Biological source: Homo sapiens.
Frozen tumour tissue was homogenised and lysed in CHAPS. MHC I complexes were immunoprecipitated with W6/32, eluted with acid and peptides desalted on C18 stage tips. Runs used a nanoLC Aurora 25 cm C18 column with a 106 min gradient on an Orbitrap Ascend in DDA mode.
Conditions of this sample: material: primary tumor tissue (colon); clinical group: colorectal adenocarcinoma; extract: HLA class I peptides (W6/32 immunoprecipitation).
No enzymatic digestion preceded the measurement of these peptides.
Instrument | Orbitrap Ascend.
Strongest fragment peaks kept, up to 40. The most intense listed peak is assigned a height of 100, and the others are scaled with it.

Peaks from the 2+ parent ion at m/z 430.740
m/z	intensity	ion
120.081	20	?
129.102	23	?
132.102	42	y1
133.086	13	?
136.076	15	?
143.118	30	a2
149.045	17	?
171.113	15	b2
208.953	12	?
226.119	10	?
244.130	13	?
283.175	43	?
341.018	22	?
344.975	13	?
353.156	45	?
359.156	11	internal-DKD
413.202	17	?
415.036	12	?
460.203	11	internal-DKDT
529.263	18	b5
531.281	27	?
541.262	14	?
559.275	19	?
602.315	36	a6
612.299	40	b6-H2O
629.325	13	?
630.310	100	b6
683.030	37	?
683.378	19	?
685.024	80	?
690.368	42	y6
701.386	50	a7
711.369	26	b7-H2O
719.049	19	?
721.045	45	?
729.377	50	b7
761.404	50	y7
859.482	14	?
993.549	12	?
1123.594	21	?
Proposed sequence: VADKDTVL [0.99]
Modified residues: none; Formula: C37H65N9O14; Bonds covered: 5 of 7; Protein: Protein disulfide-isomerase A4 (PDIA4, P13667); Residues: 76-83; Taxon: Homo sapiens; Precursor neutral mass: 859.465 Da